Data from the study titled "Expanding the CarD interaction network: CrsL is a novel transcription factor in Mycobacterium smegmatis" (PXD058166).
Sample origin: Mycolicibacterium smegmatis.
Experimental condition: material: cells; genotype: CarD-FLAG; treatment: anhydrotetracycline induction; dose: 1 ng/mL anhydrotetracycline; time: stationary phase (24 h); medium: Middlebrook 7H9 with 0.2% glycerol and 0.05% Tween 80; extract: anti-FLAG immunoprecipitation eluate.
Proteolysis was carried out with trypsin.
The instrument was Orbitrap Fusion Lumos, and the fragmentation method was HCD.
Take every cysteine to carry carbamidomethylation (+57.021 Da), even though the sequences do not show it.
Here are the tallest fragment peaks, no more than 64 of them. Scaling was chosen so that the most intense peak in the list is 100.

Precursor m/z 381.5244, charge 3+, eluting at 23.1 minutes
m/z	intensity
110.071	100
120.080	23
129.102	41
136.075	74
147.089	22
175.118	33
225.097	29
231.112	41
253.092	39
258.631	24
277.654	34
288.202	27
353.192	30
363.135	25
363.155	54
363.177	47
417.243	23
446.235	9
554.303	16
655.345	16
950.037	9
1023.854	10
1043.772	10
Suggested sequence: QFDPTHEIR - high
Mods: none | Monoisotopic mass: 1141.5516 Da | Explained intensity: 37% | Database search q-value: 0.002 | Observed mass: 1141.551 Da | Order not fixed by the main ion series: Q1-P4
Ion assignments:
175.12 y1
288.20 y2
417.24 y3
554.30 y4
277.65 y4 2+
655.35 y5
110.07 imm H
120.08 imm F